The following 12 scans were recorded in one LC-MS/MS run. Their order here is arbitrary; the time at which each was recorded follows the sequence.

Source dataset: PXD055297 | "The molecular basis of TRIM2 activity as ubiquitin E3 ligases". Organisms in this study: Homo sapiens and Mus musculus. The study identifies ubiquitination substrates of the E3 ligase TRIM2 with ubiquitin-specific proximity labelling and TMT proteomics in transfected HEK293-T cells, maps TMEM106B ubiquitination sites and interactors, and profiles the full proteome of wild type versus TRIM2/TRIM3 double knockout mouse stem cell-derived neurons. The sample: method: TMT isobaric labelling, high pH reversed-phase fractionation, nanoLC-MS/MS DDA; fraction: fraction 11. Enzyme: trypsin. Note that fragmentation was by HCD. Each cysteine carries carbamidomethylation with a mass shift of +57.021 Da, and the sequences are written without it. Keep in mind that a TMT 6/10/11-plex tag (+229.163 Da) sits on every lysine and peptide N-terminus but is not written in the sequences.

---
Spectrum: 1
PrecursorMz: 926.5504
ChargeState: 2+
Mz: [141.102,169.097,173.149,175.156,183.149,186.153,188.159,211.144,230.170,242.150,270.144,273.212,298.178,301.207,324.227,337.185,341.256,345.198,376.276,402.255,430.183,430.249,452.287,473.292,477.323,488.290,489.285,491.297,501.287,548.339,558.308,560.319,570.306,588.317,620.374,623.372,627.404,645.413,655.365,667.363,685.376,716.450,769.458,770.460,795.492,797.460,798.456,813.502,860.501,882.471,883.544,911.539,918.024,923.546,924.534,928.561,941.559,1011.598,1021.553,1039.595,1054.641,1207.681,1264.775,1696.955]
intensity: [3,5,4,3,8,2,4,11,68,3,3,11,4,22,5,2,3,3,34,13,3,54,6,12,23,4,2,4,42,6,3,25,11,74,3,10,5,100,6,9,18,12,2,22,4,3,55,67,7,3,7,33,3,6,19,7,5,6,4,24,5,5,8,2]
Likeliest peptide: AEASPIIQPAPATK
Chance of being right: 99%
Fragment assignments: 645.413 = y4; 588.317 = b4; 230.170 = whole tag; 813.502 = y6; 798.456 = b6; 430.249 = b2; 501.287 = b3; 376.276 = y1; 911.539 = b7; 1039.595 = b8; 477.323 = y2; 301.207 = b1; 770.460 = a6; 924.534 = y7-NH3; 685.376 = b5; 402.255 = a2; 716.450 = y5; 473.292 = a3; 273.212 = a1; 211.144 = PI internal; 570.306 = b4-H2O; 667.363 = b5-H2O; 183.149 = PI-CO internal; 1264.775 = y10; 883.544 = a7; 1011.598 = a8; 452.287 = PIIQ internal; 923.546 = y7-H2O; 324.227 = PII internal; 941.559 = y7; 1054.641 = y8; 169.097 = PA internal; 627.404 = y4-H2O; 1207.681 = b10; 298.178 = SPI internal; 795.492 = y6-H2O; 242.150 = IQ internal; 141.102 = PA-CO internal; 270.144 = PAT internal; 620.374 = PIIQPA internal; 337.185 = PAPA internal
RT (min): 49.3

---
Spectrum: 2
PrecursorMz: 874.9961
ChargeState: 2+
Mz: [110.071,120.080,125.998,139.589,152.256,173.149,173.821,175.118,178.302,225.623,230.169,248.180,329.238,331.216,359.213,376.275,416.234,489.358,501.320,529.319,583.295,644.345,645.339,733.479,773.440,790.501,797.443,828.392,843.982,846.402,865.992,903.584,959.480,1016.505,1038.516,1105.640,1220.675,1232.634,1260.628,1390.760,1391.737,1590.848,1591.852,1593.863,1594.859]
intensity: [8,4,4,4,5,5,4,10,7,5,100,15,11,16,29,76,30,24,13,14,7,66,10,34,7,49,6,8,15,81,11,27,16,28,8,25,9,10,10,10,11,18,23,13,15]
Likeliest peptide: EGIDSDIGPFIK
Chance of being right: 99%
Fragment assignments: 230.169 = whole tag; 846.402 = b6; 376.275 = y1; 644.345 = b4; 790.501 = y5; 733.479 = y4; 416.234 = b2; 359.213 = b1; 1016.505 = b8; 903.584 = y6; 1105.640 = y8; 489.358 = y2; 331.216 = a1; 959.480 = b7; 529.319 = b3; 501.320 = a3; 865.992 = precursor-H2O 2+; 1260.628 = b10; 1390.760 = y11; 1232.634 = a10; 1220.675 = y9; 828.392 = b6-H2O; 120.080 = immonium F
RT (min): 76.6

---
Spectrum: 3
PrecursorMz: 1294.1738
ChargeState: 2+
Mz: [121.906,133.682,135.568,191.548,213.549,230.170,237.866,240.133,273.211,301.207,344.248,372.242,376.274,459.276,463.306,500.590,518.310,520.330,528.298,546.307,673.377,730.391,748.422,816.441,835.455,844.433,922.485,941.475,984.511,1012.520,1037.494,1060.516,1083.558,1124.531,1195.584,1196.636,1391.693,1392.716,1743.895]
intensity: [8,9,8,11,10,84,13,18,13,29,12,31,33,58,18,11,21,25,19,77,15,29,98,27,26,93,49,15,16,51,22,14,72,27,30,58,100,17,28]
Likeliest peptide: AASSPSNPAALPVASDSSPMGSK
Chance of being right: 99%
Fragment assignments: 1391.693 = y12; 748.422 = y5; 844.433 = b7; 230.170 = whole tag; 546.307 = b4; 1083.558 = b10; 459.276 = b3; 1196.636 = b11; 1012.520 = b9; 922.485 = y7; 376.274 = y1; 372.242 = b2; 1195.584 = y10; 730.391 = b6; 301.207 = b1; 1743.895 = y16; 816.441 = a7; 1124.531 = y9; 835.455 = y6; 520.330 = y3; 1037.494 = y8; 518.310 = a4; 528.298 = b4-H2O; 463.306 = y2; 240.133 = PAA internal; 941.475 = b8; 273.211 = a1; 344.248 = a2
RT (min): 56.6

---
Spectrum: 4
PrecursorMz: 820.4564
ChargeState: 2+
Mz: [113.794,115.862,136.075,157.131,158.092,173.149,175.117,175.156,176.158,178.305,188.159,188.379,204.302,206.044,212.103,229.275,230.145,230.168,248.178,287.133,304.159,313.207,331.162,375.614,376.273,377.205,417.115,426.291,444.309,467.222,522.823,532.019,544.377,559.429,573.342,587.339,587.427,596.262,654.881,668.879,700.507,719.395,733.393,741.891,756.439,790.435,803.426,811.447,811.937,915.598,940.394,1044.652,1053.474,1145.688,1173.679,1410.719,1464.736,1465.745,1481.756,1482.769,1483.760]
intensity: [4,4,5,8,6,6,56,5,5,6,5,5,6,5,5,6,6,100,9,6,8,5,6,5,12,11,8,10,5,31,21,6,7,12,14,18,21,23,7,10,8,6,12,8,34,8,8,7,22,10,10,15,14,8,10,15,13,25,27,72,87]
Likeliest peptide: KLSQEEYER
Chance of being right: 99%
Fragment assignments: 230.168 = whole tag; 175.117 = y1; 467.222 = y3; 596.262 = y4; 811.937 = precursor-NH3 2+; 587.427 = b1; 522.823 = b5 2+; 587.339 = b6 2+; 1053.474 = y8; 733.393 = b8 2+; 559.429 = a1; 1173.679 = b6; 915.598 = b4; 668.879 = b7 2+; 940.394 = y7; 1145.688 = a6; 304.159 = y2; 700.507 = b2; 811.447 = precursor-H2O 2+; 287.133 = y2-NH3; 158.092 = y1-NH3; 136.075 = immonium Y
RT (min): 26.1

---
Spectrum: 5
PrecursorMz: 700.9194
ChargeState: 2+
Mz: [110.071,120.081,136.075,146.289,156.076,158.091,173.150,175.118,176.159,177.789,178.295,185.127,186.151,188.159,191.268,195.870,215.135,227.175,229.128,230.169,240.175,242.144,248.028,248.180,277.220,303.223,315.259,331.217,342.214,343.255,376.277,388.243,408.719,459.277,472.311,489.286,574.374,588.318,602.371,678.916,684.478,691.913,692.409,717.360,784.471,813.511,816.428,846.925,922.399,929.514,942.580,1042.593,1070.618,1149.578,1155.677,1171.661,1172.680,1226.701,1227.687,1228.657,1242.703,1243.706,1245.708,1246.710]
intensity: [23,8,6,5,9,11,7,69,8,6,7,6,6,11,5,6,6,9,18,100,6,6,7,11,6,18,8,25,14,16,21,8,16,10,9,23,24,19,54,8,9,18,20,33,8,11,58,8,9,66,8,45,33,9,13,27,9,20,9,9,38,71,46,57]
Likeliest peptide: TGAEEVLLLAR
Chance of being right: 99%
Fragment assignments: 230.169 = whole tag; 175.118 = y1; 929.514 = b7; 816.428 = b6; 1042.593 = b8; 717.360 = b5; 1070.618 = y10; 331.217 = b1; 692.409 = precursor-NH3 2+; 1226.701 = b10; 588.318 = b4; 691.913 = precursor-H2O 2+; 229.128 = y2-NH3; 303.223 = a1; 342.214 = y3-NH3; 1155.677 = b9; 813.511 = y7; 158.091 = y1-NH3; 459.277 = b3; 227.175 = LL internal; 684.478 = y6; 388.243 = b2; 185.127 = LA internal
RT (min): 72.7

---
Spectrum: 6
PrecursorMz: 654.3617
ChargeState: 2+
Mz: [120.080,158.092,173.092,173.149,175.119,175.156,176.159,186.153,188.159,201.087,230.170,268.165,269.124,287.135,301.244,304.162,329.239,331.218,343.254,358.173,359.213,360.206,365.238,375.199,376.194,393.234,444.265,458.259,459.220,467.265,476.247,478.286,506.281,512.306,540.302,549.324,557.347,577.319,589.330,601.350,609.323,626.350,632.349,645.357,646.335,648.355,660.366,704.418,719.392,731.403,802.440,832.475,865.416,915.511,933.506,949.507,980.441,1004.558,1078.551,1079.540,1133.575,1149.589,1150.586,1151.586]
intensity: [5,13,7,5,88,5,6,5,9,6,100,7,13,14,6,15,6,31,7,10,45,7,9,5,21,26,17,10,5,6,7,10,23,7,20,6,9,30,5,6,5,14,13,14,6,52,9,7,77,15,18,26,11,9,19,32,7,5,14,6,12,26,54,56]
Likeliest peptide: EFAAALTAER
Chance of being right: 99%
Fragment assignments: 230.170 = whole tag; 175.119 = y1; 719.392 = b5; 648.355 = b4; 359.213 = b1; 949.507 = y9; 331.218 = a1; 577.319 = b3; 832.475 = b6; 506.281 = b2; 802.440 = y8; 304.162 = y2; 731.403 = y7; 287.135 = y2-NH3; 645.357 = precursor-H2O 2+; 158.092 = y1-NH3; 478.286 = a2; 358.173 = y3-NH3; 660.366 = y6; 915.511 = b7-H2O; 476.247 = y4; 173.092 = TA internal; 549.324 = a3; 201.087 = AE internal; 589.330 = y5; 375.199 = y3; 120.080 = immonium F; 1004.558 = b8; 459.220 = y4-NH3
RT (min): 54.3

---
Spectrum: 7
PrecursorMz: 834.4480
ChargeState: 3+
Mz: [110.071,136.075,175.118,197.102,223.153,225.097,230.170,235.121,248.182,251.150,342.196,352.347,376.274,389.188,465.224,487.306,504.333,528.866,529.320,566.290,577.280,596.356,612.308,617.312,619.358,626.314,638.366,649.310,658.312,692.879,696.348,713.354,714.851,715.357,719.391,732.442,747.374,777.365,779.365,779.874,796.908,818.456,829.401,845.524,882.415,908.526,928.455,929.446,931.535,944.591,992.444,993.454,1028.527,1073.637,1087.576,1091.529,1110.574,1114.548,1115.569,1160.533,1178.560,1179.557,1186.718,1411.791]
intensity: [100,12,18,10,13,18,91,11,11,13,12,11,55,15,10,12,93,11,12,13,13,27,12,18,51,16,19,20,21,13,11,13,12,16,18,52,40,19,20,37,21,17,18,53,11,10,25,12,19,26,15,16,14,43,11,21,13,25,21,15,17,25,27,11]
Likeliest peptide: M[Oxidation]AEAESQVSHLEVILDQK
Chance of being right: 99%
Fragment assignments: 110.071 = immonium H; 504.333 = y2; 230.170 = whole tag; 376.274 = y1; 845.524 = y5; 732.442 = y4; 619.358 = y3; 1073.637 = y7; 1186.718 = y8; 944.591 = y6; 928.455 = b7-CH4SO; 1114.548 = b9-CH4SO; 1179.557 = b9 M+1; 1091.529 = b8; 658.312 = b10 2+; 649.310 = b10-H2O 2+; 779.365 = b12 2+; 777.365 = b5; 225.097 = SH internal; 1178.560 = b9; 715.357 = b11 2+ M+1; 993.454 = b7 M+1; 992.444 = b7; 1160.533 = b9-H2O; 251.150 = HL internal; 577.280 = b3; 223.153 = HL-CO internal; 714.851 = b11 2+; 487.306 = y2-NH3; 197.102 = SH-CO internal
RT (min): 76.9

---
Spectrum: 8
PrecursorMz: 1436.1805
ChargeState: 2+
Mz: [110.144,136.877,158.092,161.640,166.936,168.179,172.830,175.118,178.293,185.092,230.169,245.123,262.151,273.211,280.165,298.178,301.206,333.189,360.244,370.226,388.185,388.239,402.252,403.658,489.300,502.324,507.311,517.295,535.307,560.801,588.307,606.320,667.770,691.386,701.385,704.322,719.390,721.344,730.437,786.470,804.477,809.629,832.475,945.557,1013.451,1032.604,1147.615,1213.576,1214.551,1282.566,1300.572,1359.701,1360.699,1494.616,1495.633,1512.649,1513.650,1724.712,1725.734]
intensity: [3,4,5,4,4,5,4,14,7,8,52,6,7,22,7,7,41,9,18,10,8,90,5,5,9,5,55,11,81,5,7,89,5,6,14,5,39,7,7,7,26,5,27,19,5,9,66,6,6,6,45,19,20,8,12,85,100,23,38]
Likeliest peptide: ASFPSILSDPDPDSSNSGFDSSVASR
Chance of being right: 99%
Fragment assignments: 1513.650 = y15 M+1; 388.239 = b2; 606.320 = y6; 1512.649 = y15; 535.307 = b3; 1147.615 = b9; 507.311 = a3; 230.169 = whole tag; 1300.572 = y13; 301.206 = b1; 719.390 = b5; 832.475 = b6; 804.477 = a6; 273.211 = a1; 1360.699 = b11 M+1; 1359.701 = b11; 945.557 = b7; 360.244 = a2; 701.385 = b5-H2O; 175.118 = y1; 1495.633 = y15-NH3; 517.295 = b3-H2O; 370.226 = b2-H2O; 333.189 = y3; 185.092 = PS internal; 298.178 = PSI internal; 280.165 = PSI-H2O internal; 262.151 = y2; 588.307 = y6-H2O; 721.344 = y7; 1282.566 = y13-H2O; 245.123 = y2-NH3; 704.322 = y7-NH3; 158.092 = y1-NH3
RT (min): 79.5

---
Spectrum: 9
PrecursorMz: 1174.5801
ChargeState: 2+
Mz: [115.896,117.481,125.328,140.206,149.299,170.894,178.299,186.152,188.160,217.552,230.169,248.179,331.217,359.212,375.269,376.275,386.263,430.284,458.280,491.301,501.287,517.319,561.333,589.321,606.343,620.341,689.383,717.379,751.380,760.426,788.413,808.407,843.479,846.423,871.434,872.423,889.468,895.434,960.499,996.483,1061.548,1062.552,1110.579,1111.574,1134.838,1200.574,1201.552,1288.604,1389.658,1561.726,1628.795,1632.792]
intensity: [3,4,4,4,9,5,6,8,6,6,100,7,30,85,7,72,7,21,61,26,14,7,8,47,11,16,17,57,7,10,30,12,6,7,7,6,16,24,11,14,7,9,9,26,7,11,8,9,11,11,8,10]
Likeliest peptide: EVMQATATSGFTSGMEDK
Chance of being right: 99%
Fragment assignments: 230.169 = whole tag; 359.212 = b1; 376.275 = y1; 458.280 = b2; 717.379 = b4; 589.321 = b3; 788.413 = b5; 331.217 = a1; 491.301 = y2; 895.434 = y6; 430.284 = a2; 689.383 = a4; 889.468 = b6; 620.341 = y3; 996.483 = y7; 808.407 = y5; 960.499 = b7; 1200.574 = y9; 1062.552 = b8 M+1; 751.380 = y4; 1061.548 = b8
RT (min): 62.1

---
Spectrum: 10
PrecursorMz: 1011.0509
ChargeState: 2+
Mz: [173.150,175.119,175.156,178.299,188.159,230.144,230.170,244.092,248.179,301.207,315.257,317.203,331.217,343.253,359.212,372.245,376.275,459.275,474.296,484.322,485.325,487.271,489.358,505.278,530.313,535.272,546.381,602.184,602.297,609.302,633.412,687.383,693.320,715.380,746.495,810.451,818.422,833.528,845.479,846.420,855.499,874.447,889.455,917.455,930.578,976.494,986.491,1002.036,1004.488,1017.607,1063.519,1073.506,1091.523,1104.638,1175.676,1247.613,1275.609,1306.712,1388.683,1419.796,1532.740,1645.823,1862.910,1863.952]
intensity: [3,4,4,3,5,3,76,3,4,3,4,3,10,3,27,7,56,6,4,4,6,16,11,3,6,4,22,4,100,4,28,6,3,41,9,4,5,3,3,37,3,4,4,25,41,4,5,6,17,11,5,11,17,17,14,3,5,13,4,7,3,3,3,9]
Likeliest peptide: EQDIMASSPSLSGIK
Chance of being right: 99%
Fragment assignments: 602.297 = b3; 230.170 = whole tag; 376.275 = y1; 715.380 = b4; 930.578 = y7; 846.420 = b5; 633.412 = y4; 359.212 = b1; 917.455 = b6; 546.381 = y3; 1104.638 = y9; 1004.488 = b7; 1091.523 = b8; 487.271 = b2; 1175.676 = y10; 1306.712 = y11; 1017.607 = y8; 1073.506 = b8-H2O; 489.358 = y2; 331.217 = a1; 746.495 = y5; 1419.796 = y12; 1002.036 = precursor-H2O 2+; 687.383 = a4; 459.275 = a2; 818.422 = a5; 986.491 = b7-H2O; 1275.609 = b10; 1063.519 = a8; 976.494 = a7; 1388.683 = b11; 1532.740 = b13; 833.528 = y6; 1645.823 = b14; 244.092 = QD internal; 1247.613 = a10
RT (min): 65.5

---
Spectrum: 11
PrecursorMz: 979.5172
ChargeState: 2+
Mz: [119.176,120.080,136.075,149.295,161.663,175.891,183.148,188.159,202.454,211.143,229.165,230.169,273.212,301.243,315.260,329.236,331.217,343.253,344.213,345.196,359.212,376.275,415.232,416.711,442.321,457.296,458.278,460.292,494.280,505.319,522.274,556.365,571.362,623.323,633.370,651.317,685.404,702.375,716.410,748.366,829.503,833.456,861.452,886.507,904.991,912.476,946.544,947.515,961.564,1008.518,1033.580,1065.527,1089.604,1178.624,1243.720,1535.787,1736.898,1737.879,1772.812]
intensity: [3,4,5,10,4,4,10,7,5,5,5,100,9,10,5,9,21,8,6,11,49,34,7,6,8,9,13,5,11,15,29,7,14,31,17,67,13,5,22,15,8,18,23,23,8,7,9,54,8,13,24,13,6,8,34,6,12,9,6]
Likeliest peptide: EYEPIFGLM[Oxidation]QEK
Chance of being right: 99%
Fragment assignments: 230.169 = whole tag; 651.317 = b3; 947.515 = precursor-CH4SO 2+; 359.212 = b1; 1243.720 = y9-CH4SO; 376.275 = y1; 623.323 = a3; 522.274 = b2; 1033.580 = y7-CH4SO; 861.452 = b5; 716.410 = y4-CH4SO; 331.217 = a1; 833.456 = a5; 633.370 = y3; 748.366 = b4; 505.319 = y2; 1008.518 = b6; 494.280 = a2; 1178.624 = b8; 415.232 = PIFG internal; 136.075 = immonium Y; 120.080 = immonium F
RT (min): 73.7

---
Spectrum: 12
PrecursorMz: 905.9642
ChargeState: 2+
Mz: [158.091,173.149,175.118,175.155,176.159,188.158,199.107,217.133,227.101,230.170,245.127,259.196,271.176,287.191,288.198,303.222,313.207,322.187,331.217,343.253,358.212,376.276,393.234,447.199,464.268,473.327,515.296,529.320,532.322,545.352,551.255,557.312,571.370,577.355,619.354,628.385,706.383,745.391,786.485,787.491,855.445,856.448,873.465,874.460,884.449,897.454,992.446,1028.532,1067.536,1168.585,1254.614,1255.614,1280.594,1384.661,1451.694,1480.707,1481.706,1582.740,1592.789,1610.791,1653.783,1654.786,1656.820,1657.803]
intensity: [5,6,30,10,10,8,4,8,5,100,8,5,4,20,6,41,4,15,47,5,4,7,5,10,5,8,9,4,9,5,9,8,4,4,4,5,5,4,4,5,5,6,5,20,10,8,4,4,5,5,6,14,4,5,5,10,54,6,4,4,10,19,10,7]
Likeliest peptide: TPESTCSLSSPFLR
Chance of being right: 99%
Fragment assignments: 230.170 = whole tag; 331.217 = b1; 303.222 = a1; 175.118 = y1; 1480.707 = y13; 515.296 = y4-NH3; 532.322 = y4; 557.312 = b3; 897.454 = precursor-NH3 2+; 1254.614 = y11; 158.091 = y1-NH3; 706.383 = y6; 992.446 = b7; 358.212 = PFL internal; 529.320 = a3; 271.176 = y2-NH3; 619.354 = y5; 745.391 = b5
RT (min): 62.5